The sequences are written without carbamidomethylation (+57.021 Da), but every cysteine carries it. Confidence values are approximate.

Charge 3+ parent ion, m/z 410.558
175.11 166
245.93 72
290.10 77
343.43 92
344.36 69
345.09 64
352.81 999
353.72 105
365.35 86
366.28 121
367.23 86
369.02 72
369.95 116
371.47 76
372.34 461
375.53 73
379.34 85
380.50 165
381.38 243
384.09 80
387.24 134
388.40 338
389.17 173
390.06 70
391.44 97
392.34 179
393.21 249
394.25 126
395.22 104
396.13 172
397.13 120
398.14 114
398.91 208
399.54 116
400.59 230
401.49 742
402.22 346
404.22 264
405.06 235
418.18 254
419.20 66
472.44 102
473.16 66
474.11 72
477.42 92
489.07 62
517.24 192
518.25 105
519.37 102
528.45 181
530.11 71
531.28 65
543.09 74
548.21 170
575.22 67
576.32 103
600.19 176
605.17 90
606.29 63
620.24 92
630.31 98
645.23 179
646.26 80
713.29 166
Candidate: DREAQLVKDR
Match confidence: very high
Chemical formula: C50H88N18O18
Calculated mass: 1228.6524 Da
Bonds covered: 6 of 9
Order taken from the database: R2-Q5
Assignments: 352.81 = b9+++ | 372.34 = y9+++ | 418.18 = y3 | 517.24 = y4 | 528.45 = b9++ | 600.19 = b5 | 175.11 = y1 | 713.29 = b6 | 630.31 = y5 | 384.09 = b3-NH3 | 290.10 = y2 | 419.20 = y3 13C

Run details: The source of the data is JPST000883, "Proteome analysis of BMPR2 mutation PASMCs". The specimen is from Mus musculus. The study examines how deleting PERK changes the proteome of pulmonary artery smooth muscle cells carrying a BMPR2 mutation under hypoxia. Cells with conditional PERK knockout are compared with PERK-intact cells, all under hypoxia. The sample: material: pulmonary artery smooth muscle cells; treatment: hypoxia. Protease: trypsin. MS instrument: Orbitrap Fusion ETD. The fragment scans are low resolution (about ±0.5 m/z).